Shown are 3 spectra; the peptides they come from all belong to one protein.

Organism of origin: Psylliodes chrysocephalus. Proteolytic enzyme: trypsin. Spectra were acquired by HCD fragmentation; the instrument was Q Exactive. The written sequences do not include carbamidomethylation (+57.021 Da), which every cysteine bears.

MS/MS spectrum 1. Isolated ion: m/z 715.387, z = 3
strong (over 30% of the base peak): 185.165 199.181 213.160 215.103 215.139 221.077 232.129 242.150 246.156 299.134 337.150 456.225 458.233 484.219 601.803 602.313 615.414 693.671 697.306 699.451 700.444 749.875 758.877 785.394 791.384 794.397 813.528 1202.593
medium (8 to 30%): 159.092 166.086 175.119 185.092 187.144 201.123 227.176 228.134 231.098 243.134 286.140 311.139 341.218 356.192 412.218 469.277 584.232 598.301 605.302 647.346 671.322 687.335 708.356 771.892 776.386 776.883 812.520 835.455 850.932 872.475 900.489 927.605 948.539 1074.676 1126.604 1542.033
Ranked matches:
- IQNLVDKDSLSSDTALVLVN (0.99)
Annotated peaks:
y2 +VN	232.13
b2 +IQ	242.15
b3 +N	356.19
b4 +L	469.28
b10	1126.60
b13 2+ +SSD	708.36
b14 2+ +T	758.88
b15 2+ +A	794.40
b16 2+ +L	850.93
y2-NH3	215.10
b14-H2O 2+	749.88
b15-H2O 2+	785.39

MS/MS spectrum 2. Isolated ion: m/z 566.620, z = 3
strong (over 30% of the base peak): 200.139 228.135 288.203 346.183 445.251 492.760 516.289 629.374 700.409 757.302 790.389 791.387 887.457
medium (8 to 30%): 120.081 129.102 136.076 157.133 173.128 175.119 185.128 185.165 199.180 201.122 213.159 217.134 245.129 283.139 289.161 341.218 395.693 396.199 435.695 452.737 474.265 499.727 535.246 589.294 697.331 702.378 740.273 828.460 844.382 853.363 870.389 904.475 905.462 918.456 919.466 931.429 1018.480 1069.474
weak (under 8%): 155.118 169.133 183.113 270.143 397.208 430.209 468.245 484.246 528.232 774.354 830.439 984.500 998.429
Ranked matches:
- APTEEDNLQALAVGNR (0.99)
Annotated peaks:
y1 +R	175.12
y2 +N	289.16
y3 +G	346.18
y4 +V	445.25
y5 +A	516.29
y6 +L	629.37
y7 +A	700.41
y8 +Q	828.46
b3 +APT	270.14
b5 +EE	528.23
b7 +DN	757.30
b8 +L	870.39
b9 +Q	998.43
b10 +A	1069.47
b7-NH3	740.27
b8-NH3	853.36
internal-AVG	228.14
internal-LAVG	341.22

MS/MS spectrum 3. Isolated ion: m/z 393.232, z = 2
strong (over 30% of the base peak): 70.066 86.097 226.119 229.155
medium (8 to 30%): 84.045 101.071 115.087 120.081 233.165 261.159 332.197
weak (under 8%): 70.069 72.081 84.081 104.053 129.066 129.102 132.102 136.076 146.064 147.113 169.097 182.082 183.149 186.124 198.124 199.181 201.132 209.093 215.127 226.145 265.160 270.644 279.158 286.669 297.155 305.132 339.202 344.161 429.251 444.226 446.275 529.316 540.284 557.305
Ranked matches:
- LFAPQPL (0.90)
Annotated peaks:
y1 +L	132.10
y2 +P	229.16
b2 +LF	261.16
b3 +A	332.20
b4 +P	429.25
b5 +Q	557.31
y3-H2O	339.20
b5-NH3	540.28
a2	233.17
a5	529.32
internal-AP	169.10
internal-PQ-CO	198.12
internal-PQ	226.12
internal-APQ	297.16
internal-FAPQ	444.23
imm. P	70.07
imm. Q-NH3	84.05
imm. L/I	86.10
imm. Q	101.07
imm. F	120.08

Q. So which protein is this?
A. Serpin domain-containing protein (PSYICH_LOCUS9329, A0A9P0GCA1).

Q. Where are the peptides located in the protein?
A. APTEEDNLQALAVGNR (17-32), IQNLVDKDSLSSDTALVLVN (166-185), LFAPQPL (271-277).

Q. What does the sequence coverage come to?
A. Together they cover 43 out of 398 residues (11%).